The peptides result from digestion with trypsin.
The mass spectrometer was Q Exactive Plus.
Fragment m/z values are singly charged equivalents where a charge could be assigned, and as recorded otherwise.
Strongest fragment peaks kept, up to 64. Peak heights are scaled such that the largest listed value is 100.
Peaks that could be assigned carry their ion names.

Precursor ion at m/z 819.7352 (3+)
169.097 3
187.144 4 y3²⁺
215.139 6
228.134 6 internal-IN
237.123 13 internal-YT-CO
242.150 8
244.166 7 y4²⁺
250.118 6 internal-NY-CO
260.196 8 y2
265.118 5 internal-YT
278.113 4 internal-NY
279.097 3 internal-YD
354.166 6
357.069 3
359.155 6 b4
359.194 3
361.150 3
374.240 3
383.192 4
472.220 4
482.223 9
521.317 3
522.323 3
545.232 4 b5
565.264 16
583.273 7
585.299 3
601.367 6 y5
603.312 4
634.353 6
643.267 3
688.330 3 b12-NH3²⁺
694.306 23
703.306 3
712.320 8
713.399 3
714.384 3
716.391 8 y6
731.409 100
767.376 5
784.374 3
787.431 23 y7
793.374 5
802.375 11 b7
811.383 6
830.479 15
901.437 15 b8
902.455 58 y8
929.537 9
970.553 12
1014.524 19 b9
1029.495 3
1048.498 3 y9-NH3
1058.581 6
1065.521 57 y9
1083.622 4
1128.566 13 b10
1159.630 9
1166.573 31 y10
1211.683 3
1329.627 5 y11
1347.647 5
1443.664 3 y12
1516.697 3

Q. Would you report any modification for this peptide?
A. No reportable modification.

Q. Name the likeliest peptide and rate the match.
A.
#1 VGSDWKEVINYTYDADNNIIK - 99%

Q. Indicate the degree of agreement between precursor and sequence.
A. Error -0.9 ppm vs. calculated m/z 819.7359.

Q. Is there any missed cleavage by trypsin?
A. The count is 1, after K6.

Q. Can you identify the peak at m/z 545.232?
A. The identity of the m/z 545.232 peak is b5: the first 5 residues (VGSDW), charge 1+.